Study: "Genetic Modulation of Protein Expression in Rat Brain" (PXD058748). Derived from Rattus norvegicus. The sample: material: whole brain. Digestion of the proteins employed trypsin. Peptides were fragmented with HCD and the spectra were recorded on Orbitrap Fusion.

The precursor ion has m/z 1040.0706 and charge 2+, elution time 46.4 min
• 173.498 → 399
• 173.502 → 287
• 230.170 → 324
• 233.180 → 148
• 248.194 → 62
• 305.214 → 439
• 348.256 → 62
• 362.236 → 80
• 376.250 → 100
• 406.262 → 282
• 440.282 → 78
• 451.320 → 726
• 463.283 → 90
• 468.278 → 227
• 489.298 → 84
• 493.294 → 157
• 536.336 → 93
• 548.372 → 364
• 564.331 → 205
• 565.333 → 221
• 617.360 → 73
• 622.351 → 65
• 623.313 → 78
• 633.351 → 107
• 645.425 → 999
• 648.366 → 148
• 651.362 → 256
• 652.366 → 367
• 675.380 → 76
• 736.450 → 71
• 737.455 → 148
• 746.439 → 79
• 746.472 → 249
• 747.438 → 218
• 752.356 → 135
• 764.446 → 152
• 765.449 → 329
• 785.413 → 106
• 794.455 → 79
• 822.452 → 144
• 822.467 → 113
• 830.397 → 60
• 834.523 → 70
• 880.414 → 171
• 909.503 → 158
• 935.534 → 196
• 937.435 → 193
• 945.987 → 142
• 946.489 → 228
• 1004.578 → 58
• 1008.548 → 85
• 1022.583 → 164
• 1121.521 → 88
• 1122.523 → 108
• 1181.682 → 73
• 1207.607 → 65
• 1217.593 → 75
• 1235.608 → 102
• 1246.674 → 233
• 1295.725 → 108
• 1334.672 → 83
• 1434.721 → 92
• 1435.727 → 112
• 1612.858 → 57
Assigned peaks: [(645.43, "y3+"), (451.32, "y1+"), (305.21, "intact tag"), (548.37, "y2+"), (746.47, "y4+"), (937.44, "b6+"), (880.41, "b5+"), (752.36, "b4+"), (1435.73, "b11+ isotope"), (1122.52, "b8+ isotope"), (1434.72, "b11+"), (463.28, "b2+"), (1121.52, "b8+"), (362.24, "b1+"), (623.31, "b3+")]
Peptide: [+304.2071]-GTC[+57.0215]EQGPSIVTPPK[+304.2071]
Certainty: near certain, 99%
Modified residues: a TMTpro tag on the N-terminus, carbamidomethylation on C3 and a TMTpro tag on K14; Chemical formula: C78[13C]14H153N19[15N]4O28S; Calculated monoisotopic mass: 2078.1327 Da; Explained intensity: 35%; Cleavages seen: 11 of 13; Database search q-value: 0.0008; Taxon: Rattus norvegicus; Observed mass: 2078.127 Da